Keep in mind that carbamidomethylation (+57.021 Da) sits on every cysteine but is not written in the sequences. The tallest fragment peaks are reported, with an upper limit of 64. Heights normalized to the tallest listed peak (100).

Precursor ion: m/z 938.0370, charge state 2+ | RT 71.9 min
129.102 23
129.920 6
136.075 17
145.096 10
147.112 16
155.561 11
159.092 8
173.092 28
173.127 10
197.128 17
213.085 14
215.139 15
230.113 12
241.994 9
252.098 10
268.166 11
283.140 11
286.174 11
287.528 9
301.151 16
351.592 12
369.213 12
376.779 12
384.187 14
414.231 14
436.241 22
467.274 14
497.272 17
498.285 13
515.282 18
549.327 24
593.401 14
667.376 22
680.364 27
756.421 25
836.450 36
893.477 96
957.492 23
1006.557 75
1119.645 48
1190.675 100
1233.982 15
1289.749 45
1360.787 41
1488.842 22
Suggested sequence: TALTGAAVAILGGVMLSTTK
Confidence: almost certain
Mods: none | Monoisotopic mass: 1874.0547 Da | Mass error: +2.5 ppm | Matched intensity: 77% | Source protein: Putative glycolate oxidase, subunit GlcD (HMP0721_1530, E6MHP5) | Neutral mass: 1874.059 Da | Stretches of unproven order: T1-A2, G5-A6, G13-V14, S17-T19
Ions assigned: y1-18 = 129.102; a2 = 145.096; y1 = 147.112; b2 = 173.092; internal LT-18 = 197.128; internal LT = 215.139; internal TGA = 230.113; b3-18 = 268.166; b3 = 286.174; internal TGAA = 301.151; b4-18 = 369.213; y4 = 436.241; b6-18 = 497.272; b6 = 515.282; y5 = 549.327; b8-18 = 667.376; y6 = 680.364; b9 = 756.421; y8 = 836.450; y9 = 893.477; y10 = 1006.557; y11 = 1119.645; y12 = 1190.675; y13 = 1289.749; y14 = 1360.787; y16 = 1488.842

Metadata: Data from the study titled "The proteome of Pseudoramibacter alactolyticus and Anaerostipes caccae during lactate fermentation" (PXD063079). The study's record names Anaerostipes caccae and Pseudoramibacter alactolyticus. Proteomics of the chain-elongating bacteria Pseudoramibacter alactolyticus and Anaerostipes caccae grown on lactate with added acetate. For P. alactolyticus, the effect of leaving out acetate on the soluble proteome was also tested by comparing cultures grown on lactate with and without acetate. Conditions of this sample: material: cells; time: mid-exponential phase. The peptides come from proteins digested with trypsin. The instrument in this experiment was Q Exactive; ions were fragmented by HCD.